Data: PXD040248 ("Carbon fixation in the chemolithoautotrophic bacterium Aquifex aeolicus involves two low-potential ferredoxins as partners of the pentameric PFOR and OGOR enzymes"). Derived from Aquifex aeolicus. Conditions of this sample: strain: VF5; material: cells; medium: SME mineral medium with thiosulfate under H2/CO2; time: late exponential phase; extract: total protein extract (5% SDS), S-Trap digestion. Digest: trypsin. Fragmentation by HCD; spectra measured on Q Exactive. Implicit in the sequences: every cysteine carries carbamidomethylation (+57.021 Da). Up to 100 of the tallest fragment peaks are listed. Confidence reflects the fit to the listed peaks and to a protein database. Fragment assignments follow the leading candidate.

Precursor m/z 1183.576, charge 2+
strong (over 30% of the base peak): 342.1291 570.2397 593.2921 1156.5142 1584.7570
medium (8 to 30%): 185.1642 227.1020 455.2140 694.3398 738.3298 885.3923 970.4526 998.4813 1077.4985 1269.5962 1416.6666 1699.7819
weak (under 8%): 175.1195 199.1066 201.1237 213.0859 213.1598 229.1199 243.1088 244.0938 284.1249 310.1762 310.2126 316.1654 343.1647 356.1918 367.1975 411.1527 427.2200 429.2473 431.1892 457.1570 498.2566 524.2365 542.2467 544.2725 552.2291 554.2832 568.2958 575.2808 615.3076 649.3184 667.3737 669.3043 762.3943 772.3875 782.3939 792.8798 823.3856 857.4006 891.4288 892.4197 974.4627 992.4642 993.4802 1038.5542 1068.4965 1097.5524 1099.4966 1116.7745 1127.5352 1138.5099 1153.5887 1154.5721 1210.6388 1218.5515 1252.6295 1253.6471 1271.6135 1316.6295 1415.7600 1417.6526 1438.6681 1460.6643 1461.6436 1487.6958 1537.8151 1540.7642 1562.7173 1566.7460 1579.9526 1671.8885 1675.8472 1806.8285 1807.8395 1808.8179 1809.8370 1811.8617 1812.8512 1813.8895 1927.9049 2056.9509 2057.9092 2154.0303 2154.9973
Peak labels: 310.1762 [y2 +YK], 367.1975 [y3 +G], 593.2921 [y5 +PE], 694.3398 [y6 +T], 823.3856 [y7 +E], 970.4526 [y8 +F], 1099.4966 [y9 +E], 1156.5142 [y10 +G], 1269.5962 [y11 +I], 1416.6666 [y12 +F], 1487.6958 [y13 +A], 1584.7570 [y14 +P], 792.8798 [y14 2+], 1699.7819 [y15 +D], 1812.8512 [y16 +L], 1927.9049 [y17 +D], 1077.4985 [y19 2+ +PE], 213.1598 [b2 +IV], 310.2126 [b3 +P], 554.2832 [b5 +ED], 667.3737 [b6 +L], 782.3939 [b7 +D], 1097.5524 [b10 +PAF], 1210.6388 [b11 +I], 575.2808 [y5-H2O], 1138.5099 [y10-H2O], 1566.7460 [y14-H2O], 1068.4965 [y19-H2O 2+], 185.1642 [a2], 199.1066 [int. TP], 201.1237 [int. DL-CO], 213.0859 [int. DP], 227.1020 [int. PE], 229.1199 [int. DL], 284.1249 [int. DPA], 316.1654 [int. PAF], 342.1291 [int. PED], 429.2473 [int. PAFI], 431.1892 [int. DPAF], 455.2140 [int. PEDL], 570.2397 [int. PEDLD]
Potential peptides:
- IVPEDLDPAFIGEFETPEGYK (prob. 0.99)
Monoisotopic mass: 2365.1366 Da | Matched intensity: 75% | Source protein: DMSO reductase chain A (dmsA, O67280) | Residues: 327-347 | Species: Aquifex aeolicus | Order not shown by the fragments: I1-V2, P17-E18, Y20-K21